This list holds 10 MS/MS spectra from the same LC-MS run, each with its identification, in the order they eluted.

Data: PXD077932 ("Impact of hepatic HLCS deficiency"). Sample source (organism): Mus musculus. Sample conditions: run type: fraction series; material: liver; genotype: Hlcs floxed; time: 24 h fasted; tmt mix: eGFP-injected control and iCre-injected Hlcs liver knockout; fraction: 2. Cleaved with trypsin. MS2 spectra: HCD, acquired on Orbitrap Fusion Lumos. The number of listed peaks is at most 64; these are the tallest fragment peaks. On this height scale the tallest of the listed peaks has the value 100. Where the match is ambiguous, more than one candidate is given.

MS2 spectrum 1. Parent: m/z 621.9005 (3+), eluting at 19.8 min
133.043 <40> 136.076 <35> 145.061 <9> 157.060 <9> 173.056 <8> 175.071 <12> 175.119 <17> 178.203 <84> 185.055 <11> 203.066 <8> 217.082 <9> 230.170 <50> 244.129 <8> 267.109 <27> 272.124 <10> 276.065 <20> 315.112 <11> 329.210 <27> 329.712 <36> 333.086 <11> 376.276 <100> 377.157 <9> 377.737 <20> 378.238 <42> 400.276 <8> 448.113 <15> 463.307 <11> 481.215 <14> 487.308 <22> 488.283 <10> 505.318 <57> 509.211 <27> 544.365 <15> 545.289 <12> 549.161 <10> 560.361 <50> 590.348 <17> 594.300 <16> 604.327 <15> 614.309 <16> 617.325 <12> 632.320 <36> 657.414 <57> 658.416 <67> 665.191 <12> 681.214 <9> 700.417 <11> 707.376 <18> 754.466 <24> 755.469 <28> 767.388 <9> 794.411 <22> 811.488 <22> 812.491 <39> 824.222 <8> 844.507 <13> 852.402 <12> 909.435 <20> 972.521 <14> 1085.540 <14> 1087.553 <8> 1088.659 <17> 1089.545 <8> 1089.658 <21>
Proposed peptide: C[Carbamidomethyl]DGDTDC[Carbamidomethyl]MDSSDEK[TMT6plex] (0.99)
Matched intensity: 27%; Neutral mass: 1862.680 Da; Order taken from the database: C1-D2, D6-C7, S11-D12
Matched peaks:
y1	376.28
y2	505.32
y4	707.38
y5	794.41
y6	909.44
b2	276.07
b3	333.09
b4	448.11
b5	549.16
b7	824.22
y2-H2O	487.31
a1	133.04
tag ion	230.17

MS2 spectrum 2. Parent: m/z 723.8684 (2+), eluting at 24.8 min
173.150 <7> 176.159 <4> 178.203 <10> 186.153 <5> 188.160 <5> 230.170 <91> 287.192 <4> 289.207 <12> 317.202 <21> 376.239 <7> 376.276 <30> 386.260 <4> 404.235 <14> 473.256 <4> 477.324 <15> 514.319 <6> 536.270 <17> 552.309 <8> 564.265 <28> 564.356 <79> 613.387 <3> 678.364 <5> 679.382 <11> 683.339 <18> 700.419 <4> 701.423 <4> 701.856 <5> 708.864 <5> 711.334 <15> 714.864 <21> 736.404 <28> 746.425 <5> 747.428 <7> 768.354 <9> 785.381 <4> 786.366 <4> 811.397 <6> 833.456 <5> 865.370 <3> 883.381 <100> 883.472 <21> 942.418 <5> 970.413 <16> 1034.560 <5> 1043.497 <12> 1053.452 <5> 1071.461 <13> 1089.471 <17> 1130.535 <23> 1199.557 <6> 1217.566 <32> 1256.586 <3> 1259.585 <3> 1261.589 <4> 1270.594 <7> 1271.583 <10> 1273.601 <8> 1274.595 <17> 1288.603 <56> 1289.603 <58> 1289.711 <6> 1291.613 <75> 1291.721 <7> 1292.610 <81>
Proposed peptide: [TMT6plex]-SSC[Carbamidomethyl]FGDSTK[TMT6plex] (0.99)
Matched intensity: 55%; Neutral mass: 1445.722 Da; Order taken from the database: none
Matched peaks:
y1	376.28
y2	477.32
y3	564.36
y4	679.38
y5	736.40
y6	883.47
y7	1043.50
y8	1130.54
b1	317.20
b2	404.24
b3	564.27
b4	711.33
b5	768.35
b6	883.38
b7	970.41
b8	1071.46
b6-H2O	865.37
b8-H2O	1053.45
a1	289.21
a2	376.24
a3	536.27
a4	683.34
a7	942.42
parent-H2O^2	714.86
tag ion	230.17

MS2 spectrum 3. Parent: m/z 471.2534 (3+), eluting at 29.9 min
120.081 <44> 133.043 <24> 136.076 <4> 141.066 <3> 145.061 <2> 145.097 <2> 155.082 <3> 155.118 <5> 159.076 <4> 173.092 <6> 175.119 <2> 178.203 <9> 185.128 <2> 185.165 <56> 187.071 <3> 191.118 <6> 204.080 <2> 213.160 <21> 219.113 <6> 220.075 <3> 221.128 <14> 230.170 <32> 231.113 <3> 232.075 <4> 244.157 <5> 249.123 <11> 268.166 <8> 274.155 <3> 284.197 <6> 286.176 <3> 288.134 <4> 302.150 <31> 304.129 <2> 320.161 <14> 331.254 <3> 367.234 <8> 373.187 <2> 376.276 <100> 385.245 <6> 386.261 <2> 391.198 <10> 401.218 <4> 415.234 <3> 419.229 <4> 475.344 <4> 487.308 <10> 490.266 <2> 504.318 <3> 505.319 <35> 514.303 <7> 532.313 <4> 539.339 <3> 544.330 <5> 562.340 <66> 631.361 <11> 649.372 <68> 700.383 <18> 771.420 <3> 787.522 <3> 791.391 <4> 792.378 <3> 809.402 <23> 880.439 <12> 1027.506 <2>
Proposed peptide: VIATFAC[Carbamidomethyl]SGEK[TMT6plex] (0.99)
Matched intensity: 89%; Neutral mass: 1410.738 Da; Order taken from the database: V1-I2
Matched peaks:
y1	376.28
y2	505.32
y3	562.34
y4	649.37
y5	809.40
y6	880.44
y7	1027.51
b2	213.16
b3	284.20
b4	385.25
b5	532.31
y2-H2O	487.31
y2-H2O^2	244.16
y3-H2O	544.33
y4-H2O	631.36
y5-H2O	791.39
y5-NH3	792.38
b4-H2O	367.23
b5-H2O	514.30
a2	185.17
a5	504.32
int. SG	145.06
int. AT-CO	145.10
int. AT-H2O	155.08
int. GE-CO	159.08
int. AT	173.09
int. IA	185.13
int. GE	187.07
int. FA-CO	191.12
int. AC[Carbamidomethyl]-CO	204.08
int. FA	219.11
int. TF-CO	221.13
int. TF-H2O	231.11
int. AC[Carbamidomethyl]	232.08
int. TF	249.12
int. IAT-H2O	268.17
int. IAT	286.18
int. ATF-H2O	302.15
int. ATF	320.16
int. ATFA	391.20
imm F	120.08
imm C(cam)	133.04
tag ion	230.17

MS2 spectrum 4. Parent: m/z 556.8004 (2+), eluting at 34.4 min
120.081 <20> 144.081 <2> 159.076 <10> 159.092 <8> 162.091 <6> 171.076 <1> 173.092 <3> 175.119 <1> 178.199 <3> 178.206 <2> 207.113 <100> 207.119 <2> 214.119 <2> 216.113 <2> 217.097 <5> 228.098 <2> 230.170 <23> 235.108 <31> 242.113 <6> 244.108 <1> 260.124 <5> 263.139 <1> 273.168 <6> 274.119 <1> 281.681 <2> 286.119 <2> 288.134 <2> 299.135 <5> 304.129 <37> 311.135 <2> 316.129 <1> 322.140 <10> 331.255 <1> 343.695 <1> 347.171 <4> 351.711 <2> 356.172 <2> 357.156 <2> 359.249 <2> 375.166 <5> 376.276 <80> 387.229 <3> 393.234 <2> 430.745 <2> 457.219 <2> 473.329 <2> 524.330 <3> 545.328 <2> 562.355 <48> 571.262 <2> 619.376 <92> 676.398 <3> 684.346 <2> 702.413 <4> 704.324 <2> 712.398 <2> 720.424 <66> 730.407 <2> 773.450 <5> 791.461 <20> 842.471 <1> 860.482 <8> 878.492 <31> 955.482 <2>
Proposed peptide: SFSATGWK[TMT6plex] (0.99)
Matched intensity: 89%; Neutral mass: 1111.586 Da; Order taken from the database: S1-F2
Matched peaks:
y1	376.28
y2	562.36
y3	619.38
y4	720.42
y5	791.46
y6	878.49
b2	235.11
b3	322.14
y1-NH3	359.25
y2-NH3	545.33
y4-H2O	702.41
y4-H2O^2	351.71
y5-H2O	773.45
y5-H2O^2	387.23
y6-H2O	860.48
y6-H2O^2	430.75
b2-H2O	217.10
b3-H2O	304.13
b4-H2O	375.17
a2	207.11
int. SA	159.08
int. AT	173.09
int. GW-CO	216.11
int. SAT-H2O	242.11
int. GW	244.11
int. SAT	260.12
imm F	120.08
imm W	159.09
tag ion	230.17

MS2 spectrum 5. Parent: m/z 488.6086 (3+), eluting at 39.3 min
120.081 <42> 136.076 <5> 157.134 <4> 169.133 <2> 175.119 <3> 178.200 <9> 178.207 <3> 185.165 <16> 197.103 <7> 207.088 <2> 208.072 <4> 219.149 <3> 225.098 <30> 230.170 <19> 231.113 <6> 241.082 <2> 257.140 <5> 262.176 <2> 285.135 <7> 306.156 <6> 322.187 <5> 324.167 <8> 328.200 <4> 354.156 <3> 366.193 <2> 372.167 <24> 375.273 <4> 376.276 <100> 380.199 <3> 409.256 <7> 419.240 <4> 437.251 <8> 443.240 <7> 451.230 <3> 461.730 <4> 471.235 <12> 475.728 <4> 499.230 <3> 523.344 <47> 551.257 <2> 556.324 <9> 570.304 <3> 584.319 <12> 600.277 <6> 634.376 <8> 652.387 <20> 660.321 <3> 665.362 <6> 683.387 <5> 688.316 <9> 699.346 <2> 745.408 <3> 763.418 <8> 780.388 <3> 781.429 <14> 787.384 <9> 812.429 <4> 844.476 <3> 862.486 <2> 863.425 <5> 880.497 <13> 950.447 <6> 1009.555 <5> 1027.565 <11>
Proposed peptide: LVSHFVEEFK[TMT6plex] (0.99)
Matched intensity: 77%; Neutral mass: 1462.804 Da; Order taken from the database: L1-H4
Matched peaks:
y1	376.28
y2	523.34
y2^2	262.18
y3	652.39
y4	781.43
y5	880.50
y6	1027.57
b4	437.25
b5	584.32
b6	683.39
b7	812.43
b8^2	471.24
y3-H2O	634.38
y4-H2O	763.42
y5-H2O	862.49
y6-H2O	1009.56
b4-H2O	419.24
a2	185.17
a4	409.26
a5	556.32
int. SH-CO	197.10
int. SH-H2O	207.09
int. SH	225.10
int. HF-CO	257.14
int. HF	285.14
int. VSH-H2O	306.16
int. VSH	324.17
int. SHF-H2O	354.16
int. SHF	372.17
imm F	120.08
tag ion	230.17

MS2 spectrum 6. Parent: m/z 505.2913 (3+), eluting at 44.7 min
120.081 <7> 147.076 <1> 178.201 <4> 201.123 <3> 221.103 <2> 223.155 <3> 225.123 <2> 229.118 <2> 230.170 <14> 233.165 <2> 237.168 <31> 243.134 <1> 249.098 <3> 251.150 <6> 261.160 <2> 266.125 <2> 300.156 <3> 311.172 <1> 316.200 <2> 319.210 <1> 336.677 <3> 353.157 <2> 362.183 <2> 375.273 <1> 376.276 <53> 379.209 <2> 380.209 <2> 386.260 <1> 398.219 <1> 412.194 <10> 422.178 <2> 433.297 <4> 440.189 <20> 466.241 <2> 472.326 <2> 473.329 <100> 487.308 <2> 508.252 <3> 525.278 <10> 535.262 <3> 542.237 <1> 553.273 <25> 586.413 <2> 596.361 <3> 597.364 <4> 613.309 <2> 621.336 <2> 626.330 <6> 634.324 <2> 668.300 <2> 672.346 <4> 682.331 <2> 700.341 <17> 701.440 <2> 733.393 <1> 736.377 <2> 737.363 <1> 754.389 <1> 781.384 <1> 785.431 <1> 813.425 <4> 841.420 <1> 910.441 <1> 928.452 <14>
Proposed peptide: SSQHLFLDLPK[TMT6plex] (0.99)
Matched intensity: 85%; Neutral mass: 1512.852 Da; Order taken from the database: S1-H4
Matched peaks:
y1	376.28
y2	473.33
y2^2	237.17
y3	586.41
y4	701.44
b4	440.19
b5	553.27
b6	700.34
b7	813.43
b8	928.45
y8-H2O^2	597.36
b4-H2O	422.18
b5-H2O	535.26
b6-H2O	682.33
b8-H2O	910.44
a2	147.08
a4	412.19
a5	525.28
a6	672.35
a7	785.43
int. LD-CO	201.12
int. HL-CO	223.16
int. LD	229.12
int. LF-CO	233.17
int. HL	251.15
int. LF	261.16
int. QH	266.13
int. SQH	353.16
int. QHL	379.21
int. HLF	398.22
int. SQHL	466.24
imm F	120.08
tag ion	230.17

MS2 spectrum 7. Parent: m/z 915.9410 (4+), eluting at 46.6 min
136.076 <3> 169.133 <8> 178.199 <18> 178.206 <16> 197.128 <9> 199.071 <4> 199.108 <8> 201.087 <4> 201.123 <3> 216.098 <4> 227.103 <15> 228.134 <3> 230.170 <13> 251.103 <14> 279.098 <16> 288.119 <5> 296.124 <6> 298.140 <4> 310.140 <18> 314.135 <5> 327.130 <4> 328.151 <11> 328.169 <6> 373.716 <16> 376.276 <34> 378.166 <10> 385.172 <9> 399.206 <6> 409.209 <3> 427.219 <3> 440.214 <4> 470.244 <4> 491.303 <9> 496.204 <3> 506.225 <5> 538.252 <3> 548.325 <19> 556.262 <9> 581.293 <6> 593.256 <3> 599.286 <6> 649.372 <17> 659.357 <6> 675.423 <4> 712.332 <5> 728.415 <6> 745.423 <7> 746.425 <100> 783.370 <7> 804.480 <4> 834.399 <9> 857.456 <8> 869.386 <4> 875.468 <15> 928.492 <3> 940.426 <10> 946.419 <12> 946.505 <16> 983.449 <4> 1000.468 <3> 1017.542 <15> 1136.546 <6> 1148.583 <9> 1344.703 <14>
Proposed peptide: DYVQSQLQGSEAAPETVEPSEAPVMAAEPTGDK[TMT6plex] (0.90)
Matched intensity: 80%; Neutral mass: 3659.735 Da; Order taken from the database: D1-Y2, Q6-L7, Q8-A22, P23-V24
Matched peaks:
y1	376.28
y2	491.30
y3	548.33
y4	649.37
y5	746.43
y5^2	373.72
y6	875.47
y7	946.51
y8	1017.54
y9	1148.58
y11	1344.70
b2	279.10
b3	378.17
b4	506.23
b5	593.26
b7	834.40
y5-H2O	728.42
y6-H2O	857.46
y7-H2O	928.49
a2	251.10
int. PV-CO	169.13
int. PV	197.13
int. PT	199.11
int. EA	201.09
int. TV	201.12
int. QS	216.10
int. PE	227.10
int. VQ	228.13
int. SEA	288.12
int. EPS-H2O	296.12
int. APE	298.14
int. PET-H2O	310.14
int. EPS	314.14
int. PET	328.15
int. PVM	328.17
int. PSEA	385.17
int. APVM	399.21
int. PETV	427.22
int. PVMAA	470.24
int. PETVE	556.26
int. PSEAPV	581.29
int. PVMAAE	599.29
imm Y	136.08
tag ion	230.17

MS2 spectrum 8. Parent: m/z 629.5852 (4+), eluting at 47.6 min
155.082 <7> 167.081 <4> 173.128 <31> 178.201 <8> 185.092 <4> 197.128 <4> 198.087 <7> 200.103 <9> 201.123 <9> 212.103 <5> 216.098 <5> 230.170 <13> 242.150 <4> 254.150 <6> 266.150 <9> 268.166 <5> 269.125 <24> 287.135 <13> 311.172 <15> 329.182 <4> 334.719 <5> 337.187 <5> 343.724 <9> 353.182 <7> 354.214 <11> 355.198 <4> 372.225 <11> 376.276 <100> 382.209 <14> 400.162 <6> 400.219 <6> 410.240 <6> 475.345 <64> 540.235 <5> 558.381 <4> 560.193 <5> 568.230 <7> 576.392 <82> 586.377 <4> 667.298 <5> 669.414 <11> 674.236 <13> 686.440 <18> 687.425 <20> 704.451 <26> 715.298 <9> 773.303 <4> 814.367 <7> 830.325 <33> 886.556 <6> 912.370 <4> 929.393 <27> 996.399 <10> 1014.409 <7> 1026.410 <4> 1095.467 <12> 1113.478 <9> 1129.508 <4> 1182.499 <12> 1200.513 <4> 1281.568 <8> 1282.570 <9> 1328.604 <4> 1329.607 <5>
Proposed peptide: AGASIVGVNC[Carbamidomethyl]HFDPSVSLQTVK[TMT6plex] (0.90)
Matched intensity: 64%; Neutral mass: 2514.312 Da; Order taken from the database: A1-A3, V6-D13, P14-L18
Matched peaks:
y1	376.28
y2	475.35
y3	576.39
y4	704.45
b3	200.10
b4	287.14
b5	400.22
b13	1328.60
y3-H2O	558.38
y4-H2O	686.44
y4-NH3	687.43
y4-H2O^2	343.72
y6-H2O	886.56
b4-H2O	269.13
b5-H2O	382.21
a5	372.23
int. PS-H2O	167.08
int. SI-CO	173.13
int. PS	185.09
int. GAS-H2O	198.09
int. SI	201.12
int. GAS	216.10
int. LQ	242.15
int. SLQ-H2O	311.17
int. SLQ	329.18
int. HFD	400.16
int. C[Carbamidomethyl]HFD	560.19
tag ion	230.17
b13 iso1	1329.61

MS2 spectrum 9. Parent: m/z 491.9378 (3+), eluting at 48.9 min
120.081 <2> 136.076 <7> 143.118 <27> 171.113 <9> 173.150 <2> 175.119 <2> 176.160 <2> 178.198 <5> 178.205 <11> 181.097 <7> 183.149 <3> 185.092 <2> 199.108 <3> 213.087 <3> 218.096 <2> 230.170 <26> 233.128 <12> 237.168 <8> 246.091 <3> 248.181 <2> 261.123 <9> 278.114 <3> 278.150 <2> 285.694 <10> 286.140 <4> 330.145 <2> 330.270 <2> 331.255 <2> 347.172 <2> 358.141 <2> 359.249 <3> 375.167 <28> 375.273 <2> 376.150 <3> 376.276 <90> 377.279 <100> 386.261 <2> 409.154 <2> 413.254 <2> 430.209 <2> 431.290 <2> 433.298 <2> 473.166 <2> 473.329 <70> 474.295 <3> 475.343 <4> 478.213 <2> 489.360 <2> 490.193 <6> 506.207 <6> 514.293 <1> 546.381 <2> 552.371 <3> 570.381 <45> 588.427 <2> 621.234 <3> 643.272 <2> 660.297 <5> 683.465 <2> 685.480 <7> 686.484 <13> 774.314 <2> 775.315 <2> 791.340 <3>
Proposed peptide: GLDPYNMLPPK[TMT6plex] (0.99)
Matched intensity: 66%; Neutral mass: 1472.792 Da; Order taken from the database: G1-L2, P4-N6
Matched peaks:
y1	376.28
y2	473.33
y2^2	237.17
y3	570.38
y3^2	285.69
y4	683.47
b2	171.11
b3	286.14
b6	660.30
b7	791.34
y1-NH3	359.25
y3-H2O	552.37
b6-NH3	643.27
b7-NH3	774.31
a2	143.12
int. DP-CO	185.09
int. DP	213.09
int. NM-CO	218.10
int. PY-CO	233.13
int. NM	246.09
int. PY	261.12
int. YN	278.11
int. PYN	375.17
int. DPY	376.15
int. YNM	409.15
int. DPYN	490.19
int. PYNM	506.21
imm Y	136.08
tag ion	230.17

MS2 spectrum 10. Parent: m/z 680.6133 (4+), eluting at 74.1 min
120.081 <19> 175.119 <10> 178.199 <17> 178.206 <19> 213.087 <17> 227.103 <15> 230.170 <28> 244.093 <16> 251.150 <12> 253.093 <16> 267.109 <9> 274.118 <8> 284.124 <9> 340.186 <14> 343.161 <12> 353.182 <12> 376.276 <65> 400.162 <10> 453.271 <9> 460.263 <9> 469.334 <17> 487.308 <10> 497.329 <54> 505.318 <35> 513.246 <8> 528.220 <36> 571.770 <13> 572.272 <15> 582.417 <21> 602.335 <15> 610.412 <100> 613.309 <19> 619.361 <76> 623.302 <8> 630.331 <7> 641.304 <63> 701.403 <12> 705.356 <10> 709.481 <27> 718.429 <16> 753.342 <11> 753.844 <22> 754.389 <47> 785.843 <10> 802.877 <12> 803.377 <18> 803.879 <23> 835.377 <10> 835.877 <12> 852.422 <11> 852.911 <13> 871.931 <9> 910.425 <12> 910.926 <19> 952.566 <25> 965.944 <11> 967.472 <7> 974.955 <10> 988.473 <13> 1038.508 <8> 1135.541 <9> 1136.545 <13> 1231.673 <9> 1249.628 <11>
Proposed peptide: NFEHLIPDAPELIHDFLVNEK[TMT6plex] (0.90)
Matched intensity: 42%; Neutral mass: 2718.424 Da; Order taken from the database: N1-H4, P7-L17
Matched peaks:
y1	376.28
y2	505.32
y3	619.36
y4	718.43
b4	528.22
b5	641.30
b6	754.39
y2-H2O	487.31
y3-NH3	602.34
y4-NH3	701.40
a5	613.31
int. PDA	284.12
int. PEL	340.19
int. VNE	343.16
int. HDF	400.16
int. PELI	453.27
int. IHDF	513.25
int. PDAPEL	623.30
int. PELIHD	705.36
imm F	120.08
tag ion	230.17